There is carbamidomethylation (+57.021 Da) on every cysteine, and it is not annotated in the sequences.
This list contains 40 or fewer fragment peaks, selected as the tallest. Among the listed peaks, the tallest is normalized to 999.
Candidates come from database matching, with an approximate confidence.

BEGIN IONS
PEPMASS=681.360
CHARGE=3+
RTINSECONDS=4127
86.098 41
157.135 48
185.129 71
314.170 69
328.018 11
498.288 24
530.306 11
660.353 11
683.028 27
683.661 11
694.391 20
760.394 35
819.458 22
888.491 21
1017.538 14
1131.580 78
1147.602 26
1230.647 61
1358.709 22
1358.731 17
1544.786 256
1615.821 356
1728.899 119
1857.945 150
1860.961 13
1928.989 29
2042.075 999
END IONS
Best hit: LAEIAWQVNEKTENIGAR (50%) / IAEIAWQVNEKTENIGAR (50%)
Leucine and isoleucine cannot be told apart here.
Observed mass: 2041.058 Da
Identified fragments (first sequence): 2042.075 precursor+; 1615.821 y14+; 1544.786 y13+; 1857.945 y16+; 1728.899 y15+; 1131.580 y10+; 185.129 b2+; 314.170 b3+; 1230.647 y11+; 157.135 a2+; 86.098 imm(L/I); 760.394 y7+; 1928.989 y17+; 498.288 b5+; 1358.709 y12+; 888.491 y8+; 1017.538 y9+; 530.306 y5+

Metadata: The sample was obtained from Pseudomonas fluorescens. Experimental condition: material: cells; medium: BHI broth; time: 24 h growth; extract: whole-cell lysate, tryptic digest. Enzyme used for proteolysis: trypsin. MS instrument: TripleTOF 6600.